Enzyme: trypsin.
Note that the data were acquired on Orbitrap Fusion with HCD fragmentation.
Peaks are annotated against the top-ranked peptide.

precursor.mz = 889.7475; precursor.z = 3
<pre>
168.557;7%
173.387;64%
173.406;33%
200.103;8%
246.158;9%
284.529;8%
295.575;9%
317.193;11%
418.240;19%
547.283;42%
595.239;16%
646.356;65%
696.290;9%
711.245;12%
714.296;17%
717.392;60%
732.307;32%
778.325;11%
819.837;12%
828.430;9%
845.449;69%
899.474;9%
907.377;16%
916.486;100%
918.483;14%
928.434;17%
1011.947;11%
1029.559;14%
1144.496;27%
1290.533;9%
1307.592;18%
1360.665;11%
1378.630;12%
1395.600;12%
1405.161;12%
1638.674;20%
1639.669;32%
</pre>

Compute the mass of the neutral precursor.
Multiplying (m/z − 1.00728) by 3 gives a neutral mass of 2666.221 Da.

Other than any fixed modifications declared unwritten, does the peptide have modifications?
Yes, modified as follows: deamidation on Q20.

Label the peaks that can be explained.
246.158 = y(2); 317.193 = y(3); 418.240 = y(4); 547.283 = y(5); 646.356 = y(6); 717.392 = y(7); 845.449 = y(8); 916.486 = y(9); 1029.559 = y(10); 1360.665 = y(13); 732.307 = b(6); 928.434 = b(8); 1144.496 = b(10); 1638.674 = b(14); 828.430 = y(8)-NH3; 899.474 = y(9)-NH3; 714.296 = b(6)-H2O; 200.103 = int AQ; 1639.669 = b(14) iso1

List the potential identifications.
EPMSWTPVTDYSDEIAQAVQ(deam)TAAR
Certainty: 99%
Lower-ranked matches: none

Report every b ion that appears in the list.
b6, b8, b10 and b14.